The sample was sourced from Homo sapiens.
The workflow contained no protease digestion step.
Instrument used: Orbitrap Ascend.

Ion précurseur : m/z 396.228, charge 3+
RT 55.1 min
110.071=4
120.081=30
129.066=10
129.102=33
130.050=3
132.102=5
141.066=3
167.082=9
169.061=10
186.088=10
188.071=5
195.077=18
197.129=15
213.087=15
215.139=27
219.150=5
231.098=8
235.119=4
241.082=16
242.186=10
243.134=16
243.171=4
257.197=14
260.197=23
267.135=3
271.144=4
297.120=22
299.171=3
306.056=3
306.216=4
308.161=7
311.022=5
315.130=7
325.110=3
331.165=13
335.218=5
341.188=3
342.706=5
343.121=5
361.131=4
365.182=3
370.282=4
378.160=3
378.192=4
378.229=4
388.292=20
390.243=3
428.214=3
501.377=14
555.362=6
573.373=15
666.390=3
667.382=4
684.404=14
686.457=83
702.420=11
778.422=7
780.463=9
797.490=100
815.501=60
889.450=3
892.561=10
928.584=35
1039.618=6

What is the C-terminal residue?
The residue is leucine or isoleucine (L/I).

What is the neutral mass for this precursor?
Mass (neutral) 1185.662 Da, computed as (m/z − 1.00728) × 3.

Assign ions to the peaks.
132.102 (y1) | 186.088 (internal-GQ) | 215.139 (internal-EL-CO) | 231.098 (a2) | 241.082 (b2-H2O) | 242.186 (y2-H2O) | 243.134 (internal-EL) | 243.171 (y2-NH3) | 257.197 (internal-KK) | 260.197 (y2) | 297.120 (internal-EGQ-H2O) | 299.171 (internal-GQI) | 315.130 (internal-EGQ) | 335.218 (y6-NH3++) | 370.282 (y3-H2O) | 388.292 (y3) | 428.214 (internal-LEGQ) | 501.377 (y4) | 686.457 (y6) | 797.490 (y7-H2O) | 815.501 (y7) | 928.584 (y8) | 1039.618 (y9-H2O)

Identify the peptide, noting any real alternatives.
EELEGQIKKL
Assignment confidence: very strong

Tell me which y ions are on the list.
y1, y2, y3, y4, y6, y7 and y8.